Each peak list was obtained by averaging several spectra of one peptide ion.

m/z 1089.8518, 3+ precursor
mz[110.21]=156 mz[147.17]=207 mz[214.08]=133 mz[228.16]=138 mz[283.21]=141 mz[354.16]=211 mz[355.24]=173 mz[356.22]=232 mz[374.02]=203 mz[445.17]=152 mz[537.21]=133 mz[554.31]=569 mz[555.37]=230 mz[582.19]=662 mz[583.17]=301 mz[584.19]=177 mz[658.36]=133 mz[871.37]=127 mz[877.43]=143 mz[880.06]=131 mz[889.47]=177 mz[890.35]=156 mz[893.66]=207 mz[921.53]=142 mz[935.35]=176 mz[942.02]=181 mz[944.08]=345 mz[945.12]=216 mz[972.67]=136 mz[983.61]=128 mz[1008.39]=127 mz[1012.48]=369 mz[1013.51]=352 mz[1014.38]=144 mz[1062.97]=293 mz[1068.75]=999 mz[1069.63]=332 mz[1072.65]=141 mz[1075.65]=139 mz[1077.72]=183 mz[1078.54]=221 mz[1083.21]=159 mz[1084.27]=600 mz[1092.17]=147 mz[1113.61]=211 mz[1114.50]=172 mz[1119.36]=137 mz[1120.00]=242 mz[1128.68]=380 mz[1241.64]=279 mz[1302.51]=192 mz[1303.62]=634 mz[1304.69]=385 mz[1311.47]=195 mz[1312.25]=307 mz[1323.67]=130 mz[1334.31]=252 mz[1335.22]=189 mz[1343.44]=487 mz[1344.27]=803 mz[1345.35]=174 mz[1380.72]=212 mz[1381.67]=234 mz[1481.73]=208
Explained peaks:
- y1, 147.17
- y7, 658.36
- y10, 1012.48
- y11, 1113.61
- y13, 1323.67
- y14, 1380.72
- y15, 1481.73
- y19(2+), 983.61
- y26(2+), 1343.44
- b12, 1302.51
- b16(2+), 893.66
- b17(2+), 944.08
- b21(2+), 1128.68
- b23(2+), 1241.64
- b29(3+), 1008.39
- y2-18, 228.16
- b25(2+) or y26-18(2+), 1334.31
- imm H, 110.21
- y11 M+1, 1114.50
Putative peptide: VN[Deamidated]C[Carbamidomethyl]AHPGYVSTDM[Oxidation]TVHTGPLTPEQGAANVVK (0.75); else VNC[Carbamidomethyl]AHPGYVSTDM[Oxidation]TVHTGPLTPEQ[Deamidated]GAANVVK (0.10)

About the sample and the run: Taxon: Zea mays. The spectra were recorded with HCD fragmentation. MS2 resolution: low (0.5 m/z tolerance).